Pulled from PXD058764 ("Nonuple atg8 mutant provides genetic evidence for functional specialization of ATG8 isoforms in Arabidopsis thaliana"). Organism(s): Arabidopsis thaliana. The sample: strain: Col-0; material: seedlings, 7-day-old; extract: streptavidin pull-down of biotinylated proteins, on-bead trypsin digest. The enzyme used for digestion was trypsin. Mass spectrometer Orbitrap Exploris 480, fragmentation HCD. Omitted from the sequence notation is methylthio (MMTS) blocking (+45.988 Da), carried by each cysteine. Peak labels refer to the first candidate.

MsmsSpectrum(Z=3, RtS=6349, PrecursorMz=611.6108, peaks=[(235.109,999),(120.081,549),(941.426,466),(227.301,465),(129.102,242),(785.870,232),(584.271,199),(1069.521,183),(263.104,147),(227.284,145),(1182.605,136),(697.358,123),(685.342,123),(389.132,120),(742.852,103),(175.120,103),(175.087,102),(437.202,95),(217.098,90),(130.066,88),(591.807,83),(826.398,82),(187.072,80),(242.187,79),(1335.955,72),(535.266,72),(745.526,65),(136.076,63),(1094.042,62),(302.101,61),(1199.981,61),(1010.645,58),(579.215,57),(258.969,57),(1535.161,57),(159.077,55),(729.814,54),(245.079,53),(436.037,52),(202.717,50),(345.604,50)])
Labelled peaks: [(120.081, "imm F"), (159.077, "int. GE-CO"), (175.120, "y1"), (187.072, "int. GE"), (235.109, "a2"), (242.187, "int. LK"), (245.079, "int. DE"), (263.104, "b2"), (302.101, "int. DGE"), (389.132, "int. SDGE"), (437.202, "y3"), (535.266, "y8²⁺"), (584.271, "y4"), (591.807, "y9²⁺"), (697.358, "y5"), (785.870, "y13²⁺"), (826.398, "y6"), (941.426, "y7"), (1069.521, "y8"), (1182.605, "y9")]
What it could be:
1. DFSDGELKDELFCIR: very strong, 99%
Modified residues: only the fixed ones
Monoisotopic mass: 1831.8121 Da
Intensity explained: 65%
Measured neutral mass: 1831.811 Da